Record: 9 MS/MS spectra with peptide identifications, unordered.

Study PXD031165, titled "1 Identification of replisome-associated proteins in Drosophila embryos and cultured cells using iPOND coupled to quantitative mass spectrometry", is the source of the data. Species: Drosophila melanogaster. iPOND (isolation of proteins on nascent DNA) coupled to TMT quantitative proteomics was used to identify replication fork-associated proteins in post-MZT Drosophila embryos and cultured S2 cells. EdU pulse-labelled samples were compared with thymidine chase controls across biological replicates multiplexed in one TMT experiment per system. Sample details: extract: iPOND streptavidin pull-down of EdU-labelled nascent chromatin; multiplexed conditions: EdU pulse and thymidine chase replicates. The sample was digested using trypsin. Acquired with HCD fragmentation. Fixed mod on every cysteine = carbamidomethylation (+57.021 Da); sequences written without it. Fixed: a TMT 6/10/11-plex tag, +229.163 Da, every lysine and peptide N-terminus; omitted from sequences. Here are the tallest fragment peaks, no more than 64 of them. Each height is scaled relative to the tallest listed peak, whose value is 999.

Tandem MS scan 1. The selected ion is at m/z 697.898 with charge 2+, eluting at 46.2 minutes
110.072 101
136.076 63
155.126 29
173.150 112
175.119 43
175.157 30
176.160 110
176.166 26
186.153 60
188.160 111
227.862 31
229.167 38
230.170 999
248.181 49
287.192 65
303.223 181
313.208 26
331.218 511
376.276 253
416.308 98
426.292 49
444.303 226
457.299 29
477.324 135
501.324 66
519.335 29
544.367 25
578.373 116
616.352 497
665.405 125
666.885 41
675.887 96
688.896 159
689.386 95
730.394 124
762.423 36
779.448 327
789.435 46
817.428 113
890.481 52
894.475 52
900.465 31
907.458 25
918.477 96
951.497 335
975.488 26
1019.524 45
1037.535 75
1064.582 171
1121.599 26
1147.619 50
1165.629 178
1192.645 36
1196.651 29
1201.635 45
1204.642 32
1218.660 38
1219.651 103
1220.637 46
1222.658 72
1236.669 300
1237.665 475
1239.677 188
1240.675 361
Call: TIGDNSTTK
ID confidence: 99%
Runners-up: -
Monoisotopic mass: 1393.7819 Da; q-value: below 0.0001
Matched peaks: intact tag 230.170 | a1 303.223 | b1 331.218 | y1 376.276 | a2 416.308 | b2-H2O 426.292 | b2 444.303 | y2 477.324 | b3 501.324 | y3 578.373 | b4 616.352 | y4 665.405 | precursor-H2O^2 688.896 | precursor-NH3^2 689.386 | b5 730.394 | y5-NH3 762.423 | y5 779.448 | a6 789.435 | b6 817.428 | a7 890.481 | y6 894.475 | b7-H2O 900.465 | b7 918.477 | y7 951.497 | b8 1019.524 | y8 1064.582

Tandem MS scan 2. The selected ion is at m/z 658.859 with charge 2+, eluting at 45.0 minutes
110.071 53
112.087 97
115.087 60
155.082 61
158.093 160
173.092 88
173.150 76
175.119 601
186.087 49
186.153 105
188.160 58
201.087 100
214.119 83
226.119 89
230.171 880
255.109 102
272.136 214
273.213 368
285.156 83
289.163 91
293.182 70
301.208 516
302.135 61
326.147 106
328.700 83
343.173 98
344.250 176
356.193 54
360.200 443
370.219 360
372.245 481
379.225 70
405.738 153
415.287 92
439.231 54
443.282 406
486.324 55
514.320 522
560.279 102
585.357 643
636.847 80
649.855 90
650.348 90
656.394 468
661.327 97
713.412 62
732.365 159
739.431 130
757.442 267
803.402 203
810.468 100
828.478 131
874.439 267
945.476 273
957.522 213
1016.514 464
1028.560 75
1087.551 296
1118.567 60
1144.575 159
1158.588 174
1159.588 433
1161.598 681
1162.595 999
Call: AAAAAATAEANR
ID confidence: 99%
Runners-up: -
Monoisotopic mass: 1315.7047 Da; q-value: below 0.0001
Matched peaks: immonium R-NH3 112.087 | internal AT-H2O 155.082 | y1-NH3 158.093 | internal AT 173.092 | y1 175.119 | internal AN 186.087 | internal AE 201.087 | internal AAA 214.119 | intact tag 230.171 | y2-NH3 272.136 | a1 273.213 | internal AAAA 285.156 | y2 289.163 | b1 301.208 | internal TAE 302.135 | y3-NH3 343.173 | a2 344.250 | y3 360.200 | b2 372.245 | a3 415.287 | b3 443.282 | a4 486.324 | b4 514.320 | y5 560.279 | b5 585.357 | precursor-H2O^2 649.855 | precursor-NH3^2 650.348 | b6 656.394 | y6 661.327 | y7 732.365 | b7-H2O 739.431 | b7 757.442 | y8 803.402 | b8-H2O 810.468 | b8 828.478 | y9 874.439 | y10 945.476 | b9 957.522 | y11 1016.514 | b10 1028.560

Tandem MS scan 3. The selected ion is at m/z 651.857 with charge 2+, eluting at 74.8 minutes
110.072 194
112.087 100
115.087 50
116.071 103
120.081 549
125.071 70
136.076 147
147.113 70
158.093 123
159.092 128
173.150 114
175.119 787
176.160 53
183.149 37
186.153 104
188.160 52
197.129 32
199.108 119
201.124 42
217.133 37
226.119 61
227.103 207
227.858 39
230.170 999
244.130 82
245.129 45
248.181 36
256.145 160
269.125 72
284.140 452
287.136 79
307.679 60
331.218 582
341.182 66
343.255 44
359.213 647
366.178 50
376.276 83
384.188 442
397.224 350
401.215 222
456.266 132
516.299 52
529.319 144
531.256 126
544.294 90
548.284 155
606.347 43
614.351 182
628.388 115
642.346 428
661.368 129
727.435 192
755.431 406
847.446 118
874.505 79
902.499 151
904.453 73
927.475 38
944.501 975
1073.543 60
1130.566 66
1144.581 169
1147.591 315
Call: EPWLFPER
ID confidence: 99%
Runners-up: -
Monoisotopic mass: 1301.6971 Da; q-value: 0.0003
Matched peaks: immonium R-NH3 112.087 | immonium F 120.081 | y1-NH3 158.093 | immonium W 159.092 | y1 175.119 | internal PE-CO 199.108 | internal FP-CO 217.133 | internal PE 227.103 | intact tag 230.170 | internal FP 245.129 | internal PW-CO 256.145 | internal PW 284.140 | y2-NH3 287.136 | a1 331.218 | b1 359.213 | y3-NH3 384.188 | internal PWL 397.224 | y3 401.215 | b2 456.266 | y4-NH3 531.256 | internal PWLF 544.294 | y4 548.284 | a3 614.351 | b3 642.346 | y5 661.368 | a4 727.435 | b4 755.431 | y6 847.446 | a5 874.505 | b5 902.499 | y7-NH3 927.475 | y7 944.501

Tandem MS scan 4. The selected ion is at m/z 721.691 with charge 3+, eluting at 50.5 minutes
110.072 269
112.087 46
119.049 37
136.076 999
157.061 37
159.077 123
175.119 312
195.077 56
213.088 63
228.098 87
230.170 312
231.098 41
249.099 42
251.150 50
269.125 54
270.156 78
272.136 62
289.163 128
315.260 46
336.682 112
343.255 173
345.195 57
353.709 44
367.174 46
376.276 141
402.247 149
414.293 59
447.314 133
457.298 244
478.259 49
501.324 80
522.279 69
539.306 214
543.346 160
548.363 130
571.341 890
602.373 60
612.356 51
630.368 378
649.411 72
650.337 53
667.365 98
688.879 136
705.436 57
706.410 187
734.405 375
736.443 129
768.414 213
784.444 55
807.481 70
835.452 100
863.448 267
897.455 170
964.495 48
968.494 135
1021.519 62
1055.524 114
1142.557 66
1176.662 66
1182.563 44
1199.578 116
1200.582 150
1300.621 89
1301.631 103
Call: LNNYETGSSAETQHLNR
ID confidence: 99%
Runners-up: -
Monoisotopic mass: 2162.0555 Da; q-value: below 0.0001
Matched peaks: immonium H 110.072 | immonium R-NH3 112.087 | immonium Y 136.076 | internal TG 159.077 | y1 175.119 | internal ET-H2O 213.088 | intact tag 230.170 | internal ET 231.098 | internal HL 251.150 | y4^2 270.156 | y2-NH3 272.136 | y2 289.163 | a1 315.260 | b1 343.255 | internal TQH 367.174 | y3 402.247 | b2 457.298 | y4-NH3 522.279 | y4 539.306 | a3 543.346 | b3 571.341 | y5-NH3 650.337 | y5 667.365 | a4 706.410 | b4 734.405 | y6 768.414 | a5 835.452 | b5 863.448 | y7 897.455 | b6 964.495 | y8 968.494 | b7 1021.519 | y9 1055.524 | y10 1142.557 | y11-NH3 1182.563 | y11 1199.578 | y11 iso1 1200.582 | y12 1300.621 | y12 iso1 1301.631

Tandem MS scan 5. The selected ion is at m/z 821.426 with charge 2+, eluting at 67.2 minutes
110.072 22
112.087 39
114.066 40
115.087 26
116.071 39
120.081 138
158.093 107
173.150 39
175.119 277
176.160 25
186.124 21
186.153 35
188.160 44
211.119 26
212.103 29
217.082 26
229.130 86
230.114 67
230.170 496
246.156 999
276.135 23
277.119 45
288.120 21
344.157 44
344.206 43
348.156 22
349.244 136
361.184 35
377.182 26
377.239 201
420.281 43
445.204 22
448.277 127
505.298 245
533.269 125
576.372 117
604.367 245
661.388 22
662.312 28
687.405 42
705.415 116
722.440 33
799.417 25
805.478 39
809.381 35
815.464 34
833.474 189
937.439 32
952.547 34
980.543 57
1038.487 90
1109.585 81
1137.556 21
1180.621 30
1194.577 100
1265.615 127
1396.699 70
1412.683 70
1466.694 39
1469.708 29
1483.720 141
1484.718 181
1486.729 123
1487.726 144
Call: FAGVTQFEATDAR
ID confidence: 99%
Runners-up: -
Monoisotopic mass: 1640.8361 Da; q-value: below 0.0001
Matched peaks: immonium R-NH3 112.087 | immonium F 120.081 | y1-NH3 158.093 | y1 175.119 | internal TQ-H2O 212.103 | internal TD 217.082 | y2-NH3 229.130 | internal TQ 230.114 | intact tag 230.170 | y2 246.156 | internal QF 276.135 | internal FE 277.119 | internal ATD 288.120 | y3-NH3 344.157 | internal FEA 348.156 | a1 349.244 | y3 361.184 | internal TQF 377.182 | b1 377.239 | a2 420.281 | y4-NH3 445.204 | b2 448.277 | b3 505.298 | y5 533.269 | a4 576.372 | b4 604.367 | y6 662.312 | b5-H2O 687.405 | b5 705.415 | a6 805.478 | y7 809.381 | b6-H2O 815.464 | b6 833.474 | y8 937.439 | a7 952.547 | b7 980.543 | y9 1038.487 | b8 1109.585 | y10 1137.556 | b9 1180.621 | y11 1194.577 | y12 1265.615 | b11 1396.699

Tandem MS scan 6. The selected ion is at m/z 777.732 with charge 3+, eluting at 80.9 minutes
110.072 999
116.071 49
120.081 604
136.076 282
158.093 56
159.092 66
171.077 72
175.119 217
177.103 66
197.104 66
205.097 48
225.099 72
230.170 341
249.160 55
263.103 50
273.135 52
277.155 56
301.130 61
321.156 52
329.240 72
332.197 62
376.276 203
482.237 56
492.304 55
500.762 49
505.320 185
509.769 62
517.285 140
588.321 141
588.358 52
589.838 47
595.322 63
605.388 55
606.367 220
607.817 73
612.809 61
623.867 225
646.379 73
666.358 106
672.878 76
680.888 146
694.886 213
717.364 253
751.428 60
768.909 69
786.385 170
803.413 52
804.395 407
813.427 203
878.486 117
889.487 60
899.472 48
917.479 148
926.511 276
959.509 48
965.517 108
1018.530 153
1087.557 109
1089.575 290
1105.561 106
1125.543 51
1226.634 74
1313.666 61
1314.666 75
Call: TGEAESITSHYLFALGSYR
ID confidence: 99%
Runners-up: -
Monoisotopic mass: 2330.1746 Da; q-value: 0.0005
Matched peaks: immonium H 110.072 | immonium F 120.081 | immonium Y 136.076 | y1-NH3 158.093 | y1 175.119 | internal SH-CO 197.104 | internal SH 225.099 | intact tag 230.170 | internal YL-CO 249.160 | internal HY-CO 273.135 | internal YL 277.155 | internal HY 301.130 | y2-NH3 321.156 | internal LFA 332.197 | y4 482.237 | b3 517.285 | b4 588.321 | y5 595.322 | b10-H2O^2 612.809 | y6 666.358 | b5 717.364 | b6-H2O 786.385 | b6 804.395 | y7 813.427 | a7 889.487 | b7-H2O 899.472 | b7 917.479 | y8 926.511 | b8 1018.530 | b9-H2O 1087.557 | y9 1089.575 | b9 1105.561 | y10 1226.634 | y11 1313.666 | y11 iso1 1314.666

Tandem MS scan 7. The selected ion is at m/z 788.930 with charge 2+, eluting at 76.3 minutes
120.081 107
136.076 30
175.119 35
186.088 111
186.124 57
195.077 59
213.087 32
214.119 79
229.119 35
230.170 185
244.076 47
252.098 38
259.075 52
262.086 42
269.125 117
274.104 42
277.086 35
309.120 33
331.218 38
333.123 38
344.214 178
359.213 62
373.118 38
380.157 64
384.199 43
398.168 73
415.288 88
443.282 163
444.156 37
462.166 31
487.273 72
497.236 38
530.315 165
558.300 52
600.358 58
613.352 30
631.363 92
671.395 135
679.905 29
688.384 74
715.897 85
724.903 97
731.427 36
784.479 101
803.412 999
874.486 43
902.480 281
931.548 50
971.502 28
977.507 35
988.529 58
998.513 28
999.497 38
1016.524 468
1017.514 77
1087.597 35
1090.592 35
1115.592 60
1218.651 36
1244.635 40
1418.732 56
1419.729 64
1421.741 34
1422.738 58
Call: EQLAIFLRDDQ
ID confidence: 90%
Runners-up: -
Monoisotopic mass: 1575.8460 Da; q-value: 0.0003
Matched peaks: immonium F 120.081 | intact tag 230.170 | a1 331.218 | b1 359.213 | b2 487.273 | b3 600.358 | b4 671.395 | b10^2 715.897 | b5 784.479 | b6 931.548 | y8 977.507 | y9 1090.592 | y10 1218.651

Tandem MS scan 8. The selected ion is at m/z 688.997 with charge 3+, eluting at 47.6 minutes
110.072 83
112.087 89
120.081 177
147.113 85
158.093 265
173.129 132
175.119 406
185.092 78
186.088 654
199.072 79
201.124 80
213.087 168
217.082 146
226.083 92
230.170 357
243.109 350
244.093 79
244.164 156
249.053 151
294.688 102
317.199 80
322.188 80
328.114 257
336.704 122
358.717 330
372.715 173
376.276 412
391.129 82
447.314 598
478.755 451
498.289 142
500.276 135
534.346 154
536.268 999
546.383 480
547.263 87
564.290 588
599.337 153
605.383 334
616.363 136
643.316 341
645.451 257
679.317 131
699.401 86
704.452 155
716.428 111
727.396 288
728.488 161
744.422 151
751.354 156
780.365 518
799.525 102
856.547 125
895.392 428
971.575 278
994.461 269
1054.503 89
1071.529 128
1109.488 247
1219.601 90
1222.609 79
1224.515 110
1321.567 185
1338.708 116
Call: RETQPDDVDTDNQFR
ID confidence: 99%
Runners-up: -
Monoisotopic mass: 2063.9711 Da; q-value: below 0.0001
Matched peaks: immonium R-NH3 112.087 | immonium F 120.081 | y1-NH3 158.093 | y1 175.119 | internal PD-CO 185.092 | internal DT-H2O 199.072 | internal PD 213.087 | internal DT 217.082 | intact tag 230.170 | internal NQ 243.109 | y2 322.188 | internal PDD 328.114 | b4^2 372.715 | b6^2 478.755 | b2-NH3 498.289 | b7^2 536.268 | y4-NH3 547.263 | y4 564.290 | b3-NH3 599.337 | b3 616.363 | b9^2 643.316 | y5 679.317 | a4 716.428 | b4-NH3 727.396 | b4 744.422 | b11^2 751.354 | y6 780.365 | y7 895.392 | y8 994.461 | b7-NH3 1054.503 | b7 1071.529 | y9 1109.488 | y10 1224.515 | y11 1321.567

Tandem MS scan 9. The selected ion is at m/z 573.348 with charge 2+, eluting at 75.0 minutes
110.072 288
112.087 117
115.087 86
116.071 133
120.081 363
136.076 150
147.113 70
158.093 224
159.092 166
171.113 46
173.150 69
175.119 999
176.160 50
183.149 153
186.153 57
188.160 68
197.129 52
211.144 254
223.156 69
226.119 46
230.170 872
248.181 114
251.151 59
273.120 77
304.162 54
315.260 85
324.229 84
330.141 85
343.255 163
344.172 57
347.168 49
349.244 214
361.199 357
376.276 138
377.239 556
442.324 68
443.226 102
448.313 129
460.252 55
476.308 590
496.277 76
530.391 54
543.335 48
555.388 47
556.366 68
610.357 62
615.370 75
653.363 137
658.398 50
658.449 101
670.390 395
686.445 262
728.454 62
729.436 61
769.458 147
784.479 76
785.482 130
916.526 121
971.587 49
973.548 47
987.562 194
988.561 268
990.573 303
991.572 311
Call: FVPLLGDR
ID confidence: 99%
Runners-up: -
Monoisotopic mass: 1144.6807 Da; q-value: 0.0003
Matched peaks: immonium R-NH3 112.087 | immonium F 120.081 | y1-NH3 158.093 | internal LG 171.113 | y1 175.119 | internal PL-CO 183.149 | internal VP 197.129 | internal PL 211.144 | intact tag 230.170 | y2-NH3 273.120 | internal PLL 324.229 | y3-NH3 330.141 | y3 347.168 | a1 349.244 | b1 377.239 | y4-NH3 443.226 | a2 448.313 | y4 460.252 | b2 476.308 | internal PLLGD 496.277 | y6-NH3 653.363 | a4 658.449 | y6 670.390 | b4 686.445 | y7 769.458 | b7 971.587